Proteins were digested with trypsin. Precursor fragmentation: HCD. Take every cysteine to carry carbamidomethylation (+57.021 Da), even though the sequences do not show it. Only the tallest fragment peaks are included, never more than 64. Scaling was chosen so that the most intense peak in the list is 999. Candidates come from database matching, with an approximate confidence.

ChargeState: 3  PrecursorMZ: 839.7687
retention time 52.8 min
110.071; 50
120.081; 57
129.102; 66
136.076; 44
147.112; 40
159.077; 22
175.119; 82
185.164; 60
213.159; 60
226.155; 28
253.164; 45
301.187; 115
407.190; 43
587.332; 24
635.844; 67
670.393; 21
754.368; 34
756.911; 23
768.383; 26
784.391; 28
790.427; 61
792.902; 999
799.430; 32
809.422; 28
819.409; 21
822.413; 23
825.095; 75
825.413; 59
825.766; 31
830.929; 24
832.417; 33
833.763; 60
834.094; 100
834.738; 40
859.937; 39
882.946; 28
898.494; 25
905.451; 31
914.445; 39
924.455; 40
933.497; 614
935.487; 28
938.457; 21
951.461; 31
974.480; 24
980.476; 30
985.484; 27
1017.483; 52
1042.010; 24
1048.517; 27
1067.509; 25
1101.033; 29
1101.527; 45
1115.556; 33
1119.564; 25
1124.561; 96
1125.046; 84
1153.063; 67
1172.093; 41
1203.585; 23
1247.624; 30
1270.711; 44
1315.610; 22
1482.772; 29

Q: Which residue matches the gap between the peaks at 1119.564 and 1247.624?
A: The separation is 128.060, consistent with glutamine (Q) at residue mass 128.059.

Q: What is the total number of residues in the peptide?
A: 21 residues.

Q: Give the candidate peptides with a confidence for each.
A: LRTLGEEVTRDQADPQCLFLR
Confidence: 0.99

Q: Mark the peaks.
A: imm(F) at 120.081, y1 at 175.119, b2-NH3 at 253.164, b11++ at 635.844, b6 at 670.393, b14-NH3++ at 784.391, b14++ at 792.902, b7 at 799.430, y6-NH3 at 819.409, b15-H2O++ at 832.417, p-H2O+++ at 833.763, p-NH3+++ at 834.094, y14++ at 859.937, b8 at 898.494, b16++ at 905.451, y15++ at 924.455, y7 at 933.497, y16-NH3++ at 980.476, b17++ at 985.484, y17++ at 1017.483, b18++ at 1042.010, y8 at 1048.517, b19++ at 1115.556, y9 at 1119.564, y19++ at 1124.561, b20++ at 1172.093, y10 at 1247.624